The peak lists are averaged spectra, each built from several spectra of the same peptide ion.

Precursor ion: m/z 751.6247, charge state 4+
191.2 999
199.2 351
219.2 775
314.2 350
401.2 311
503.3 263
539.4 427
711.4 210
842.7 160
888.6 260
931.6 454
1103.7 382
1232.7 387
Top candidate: FADDVYLPTDEPHGTIEATLISRPMSK
Est. probability: 60%
Also possible: something else (prob. 40%)
Interpreted peaks: y8 at 931.6, y10 at 1103.7, y11 at 1232.7, b2 at 219.2, b6 at 711.4, a2 at 191.2

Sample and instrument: Source species: Zea mays. The fragments were produced by HCD. The fragment scans are low resolution (about ±0.5 m/z).